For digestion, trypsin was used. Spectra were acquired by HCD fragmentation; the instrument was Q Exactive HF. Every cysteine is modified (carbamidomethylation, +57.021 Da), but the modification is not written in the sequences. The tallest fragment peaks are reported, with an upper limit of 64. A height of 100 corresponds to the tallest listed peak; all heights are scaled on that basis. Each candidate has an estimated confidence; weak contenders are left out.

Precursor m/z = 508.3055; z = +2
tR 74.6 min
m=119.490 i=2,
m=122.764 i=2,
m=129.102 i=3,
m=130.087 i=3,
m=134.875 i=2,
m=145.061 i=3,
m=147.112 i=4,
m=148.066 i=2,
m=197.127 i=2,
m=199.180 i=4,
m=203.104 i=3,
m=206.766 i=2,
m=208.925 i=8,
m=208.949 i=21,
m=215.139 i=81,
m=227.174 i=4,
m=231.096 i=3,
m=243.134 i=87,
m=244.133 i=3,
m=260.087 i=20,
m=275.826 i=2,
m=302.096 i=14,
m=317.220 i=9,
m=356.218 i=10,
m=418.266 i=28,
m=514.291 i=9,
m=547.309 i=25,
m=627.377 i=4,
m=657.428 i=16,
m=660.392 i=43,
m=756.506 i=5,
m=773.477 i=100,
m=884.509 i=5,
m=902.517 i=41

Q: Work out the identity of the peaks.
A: y1 (147.11), y3 (317.22), y4 (418.27), y5 (547.31), y6 (660.39), y7 (773.48), y8 (902.52), b2 (243.13), b3 (356.22), y1-H2O (129.10), y1-NH3 (130.09), y8-H2O (884.51), a2 (215.14), internal IL-CO (199.18), internal ET-CO (203.10), internal IL (227.17), internal ET (231.10)

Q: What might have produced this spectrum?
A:
1. IEILETGIK	0.99

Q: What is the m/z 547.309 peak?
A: The peak at m/z 547.309 is the ion y5, which here means the last 5 residues (ETGIK), charge 1+.

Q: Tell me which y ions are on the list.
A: y1, y3, y4, y5, y6, y7 and y8.

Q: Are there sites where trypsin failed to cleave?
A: No missed sites.

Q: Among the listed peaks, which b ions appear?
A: b2 and b3.